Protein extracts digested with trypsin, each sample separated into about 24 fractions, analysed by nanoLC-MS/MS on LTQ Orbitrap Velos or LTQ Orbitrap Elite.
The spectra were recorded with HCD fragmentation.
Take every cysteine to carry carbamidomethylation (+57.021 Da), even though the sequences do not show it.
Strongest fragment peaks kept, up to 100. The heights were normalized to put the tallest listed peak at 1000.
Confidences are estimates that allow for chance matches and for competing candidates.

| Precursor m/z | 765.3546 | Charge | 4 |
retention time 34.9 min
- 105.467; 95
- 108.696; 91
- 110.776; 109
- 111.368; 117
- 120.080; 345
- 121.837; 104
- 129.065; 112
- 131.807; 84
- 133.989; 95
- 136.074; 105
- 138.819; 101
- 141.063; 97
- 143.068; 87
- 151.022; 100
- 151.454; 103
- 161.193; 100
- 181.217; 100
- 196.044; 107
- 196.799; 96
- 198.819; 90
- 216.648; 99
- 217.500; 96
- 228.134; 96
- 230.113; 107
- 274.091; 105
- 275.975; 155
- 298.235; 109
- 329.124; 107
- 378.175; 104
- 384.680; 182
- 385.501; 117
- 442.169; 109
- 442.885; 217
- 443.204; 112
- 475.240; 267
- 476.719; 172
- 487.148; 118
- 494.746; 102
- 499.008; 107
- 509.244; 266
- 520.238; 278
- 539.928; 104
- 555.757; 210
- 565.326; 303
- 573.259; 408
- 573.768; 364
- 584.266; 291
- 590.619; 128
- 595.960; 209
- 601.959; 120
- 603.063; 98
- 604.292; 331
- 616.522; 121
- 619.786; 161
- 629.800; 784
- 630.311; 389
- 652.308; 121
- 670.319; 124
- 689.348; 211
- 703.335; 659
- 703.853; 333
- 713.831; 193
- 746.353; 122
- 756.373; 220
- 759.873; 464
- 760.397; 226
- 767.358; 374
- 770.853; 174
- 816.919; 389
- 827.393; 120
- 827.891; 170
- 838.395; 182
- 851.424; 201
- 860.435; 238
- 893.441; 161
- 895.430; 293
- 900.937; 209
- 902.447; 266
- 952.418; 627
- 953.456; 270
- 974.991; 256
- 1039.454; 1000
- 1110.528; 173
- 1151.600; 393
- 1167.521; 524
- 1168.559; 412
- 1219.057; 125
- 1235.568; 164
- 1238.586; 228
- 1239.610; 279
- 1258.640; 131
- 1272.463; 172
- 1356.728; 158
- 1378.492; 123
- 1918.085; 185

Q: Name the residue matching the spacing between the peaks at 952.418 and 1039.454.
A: They sit 87.036 apart, and that matches serine (S) (residue mass 87.032).

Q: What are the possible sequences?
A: ANM[Oxidation]QHRYVELFLNSTAGASGGAYEHRY (confidence 99%)

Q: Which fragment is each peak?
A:
120.080 Imm-F
129.065 internal AG
136.074 Imm-Y
228.134 internal LN
230.113 internal TAG
475.240 y3
476.719 y8^2+
520.238 y9^2+
555.757 y10^2+
573.259 b9^2+
584.266 y11^2+
604.292 y4
619.786 y12^2+
629.800 b10^2+
670.319 y13^2+
703.335 b11^2+
713.831 y14^2+
759.873 b12^2+
767.358 y5
770.853 y15^2+
816.919 b13^2+
827.393 y16^2+
827.891 y16^2+ isotope
838.395 y6
851.424 b14-18^2+
860.435 b14^2+
900.937 y17^2+
902.447 b15-17^2+
952.418 y8
974.991 b17^2+
1039.454 y9
1167.521 y11
1219.057 b23-18^2+

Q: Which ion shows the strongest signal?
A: It is y9 at m/z 1039.454: the last 9 residues (SGGAYEHRY), charge 1+.